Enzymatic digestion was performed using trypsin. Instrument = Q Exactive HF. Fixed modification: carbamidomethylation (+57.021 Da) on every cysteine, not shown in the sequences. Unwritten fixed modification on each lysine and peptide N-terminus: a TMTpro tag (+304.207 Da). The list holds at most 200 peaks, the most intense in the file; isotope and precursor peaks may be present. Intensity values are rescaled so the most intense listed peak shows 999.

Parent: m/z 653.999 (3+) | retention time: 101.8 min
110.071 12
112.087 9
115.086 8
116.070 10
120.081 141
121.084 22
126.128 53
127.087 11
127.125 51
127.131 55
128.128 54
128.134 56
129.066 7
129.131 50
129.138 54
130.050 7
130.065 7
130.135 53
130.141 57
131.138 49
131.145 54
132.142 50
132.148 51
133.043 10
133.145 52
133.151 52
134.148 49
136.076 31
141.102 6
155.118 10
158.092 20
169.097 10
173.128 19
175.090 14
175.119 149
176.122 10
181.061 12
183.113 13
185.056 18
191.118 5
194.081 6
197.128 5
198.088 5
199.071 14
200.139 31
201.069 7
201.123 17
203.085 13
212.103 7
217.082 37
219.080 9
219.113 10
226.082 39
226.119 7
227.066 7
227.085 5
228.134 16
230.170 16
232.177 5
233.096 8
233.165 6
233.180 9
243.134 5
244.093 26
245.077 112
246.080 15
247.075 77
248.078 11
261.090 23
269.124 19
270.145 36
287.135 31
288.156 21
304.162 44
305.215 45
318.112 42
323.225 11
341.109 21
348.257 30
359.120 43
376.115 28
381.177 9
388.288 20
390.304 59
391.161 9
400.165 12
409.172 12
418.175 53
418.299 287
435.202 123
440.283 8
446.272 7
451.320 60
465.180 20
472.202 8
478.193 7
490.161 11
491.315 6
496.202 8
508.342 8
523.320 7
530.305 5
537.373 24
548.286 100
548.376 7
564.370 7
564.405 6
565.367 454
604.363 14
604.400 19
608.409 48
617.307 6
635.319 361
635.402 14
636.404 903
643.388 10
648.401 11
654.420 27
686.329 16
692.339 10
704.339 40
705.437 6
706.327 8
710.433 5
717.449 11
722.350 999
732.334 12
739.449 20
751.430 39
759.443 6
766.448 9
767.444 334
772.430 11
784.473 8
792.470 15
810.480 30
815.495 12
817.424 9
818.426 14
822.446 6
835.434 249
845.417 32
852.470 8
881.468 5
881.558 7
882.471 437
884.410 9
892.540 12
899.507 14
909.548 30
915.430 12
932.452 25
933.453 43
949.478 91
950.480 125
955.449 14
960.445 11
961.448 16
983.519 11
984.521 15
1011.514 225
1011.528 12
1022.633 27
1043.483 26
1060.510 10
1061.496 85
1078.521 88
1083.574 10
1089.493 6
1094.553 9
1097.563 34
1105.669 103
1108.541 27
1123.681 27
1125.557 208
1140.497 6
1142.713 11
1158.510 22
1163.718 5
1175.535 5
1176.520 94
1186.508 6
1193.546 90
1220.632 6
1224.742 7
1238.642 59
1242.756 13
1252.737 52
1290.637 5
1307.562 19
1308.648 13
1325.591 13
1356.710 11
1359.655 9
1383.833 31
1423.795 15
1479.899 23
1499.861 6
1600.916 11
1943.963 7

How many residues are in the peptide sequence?
Residues: 14.

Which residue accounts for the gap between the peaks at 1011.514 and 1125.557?
Delta = 114.043; match: asparagine (N) (residue mass 114.043).

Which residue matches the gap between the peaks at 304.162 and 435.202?
A gap of 131.040 fits methionine (M), residue mass 131.040.

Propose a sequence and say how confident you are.
IFAMDENLSSIMER
Certainty: very high, 99%

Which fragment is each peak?
R-NH3 immonium (112.087), F immonium (120.081), F immonium M+1 (121.084), reporter (126.128), reporter (127.125), reporter (127.131), reporter (128.128), reporter (128.134), reporter (129.131), reporter (129.138), reporter (130.135), reporter (130.141), reporter (131.138), reporter (131.145), reporter (132.142), reporter (132.148), reporter (133.145), reporter (133.151), reporter (134.148), y1-NH3 (158.092), internal LS-CO (173.128), internal AM-CO (175.090), y1 (175.119), y1 M+1 (176.122), internal LS-H2O (183.113), internal FA-CO (191.118), internal NL-CO (200.139), internal LS (201.123), internal AM (203.085), internal DE-CO (217.082), internal MD-CO (219.080), internal FA (219.113), internal EN-H2O (226.082), internal DE-H2O (227.066), internal EN-H2O M+1 (227.085), internal NL (228.134), internal ME-CO (233.096), internal EN (244.093), internal DE (245.077), internal DE M+1 (246.080), internal MD (247.075), internal MD M+1 (248.078), internal ME (261.090), internal LSS-H2O (270.145), y2-NH3 (287.135), internal LSS (288.156), y2 (304.162), cleaved tag (305.215), internal AMD (318.112), internal DEN-H2O (341.109), internal DEN (359.120), internal MDE (376.115), a1 (390.304), y3-NH3 (418.175), b1 (418.299), y3 (435.202), internal FAMD (465.180), internal DENL (472.202), internal MDEN (490.161), a2 (537.373), y4 (548.286), b2 (565.367), a3 (608.409), y5-H2O (617.307), y5 (635.319), b3 (636.404), y6-H2O (704.339), y6 (722.350), a4 (739.449), b4 (767.444), y7-H2O (817.424), y7 (835.434), b5 (882.471), y8-NH3 (932.452), y8 (949.478), a6 (983.519), b6 (1011.514), y9-H2O (1060.510), y9-NH3 (1061.496), y9 (1078.521), a7 (1097.563), b7-NH3 (1108.541), b7 (1125.557), y10-H2O (1175.535), y10-NH3 (1176.520), y10 (1193.546), b8-H2O (1220.632), b8 (1238.642), y11-NH3 (1307.562), b9-NH3 (1308.648)

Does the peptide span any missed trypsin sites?
There are none.

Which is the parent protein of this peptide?
Ubiquitin carboxyl-terminal hydrolase 15 (Usp15, Q9R085), residues 504 to 517.

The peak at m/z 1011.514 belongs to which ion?
Ion: b6. m/z: 1011.514. Corresponds to the first 6 residues (IFAMDE), charge 1+.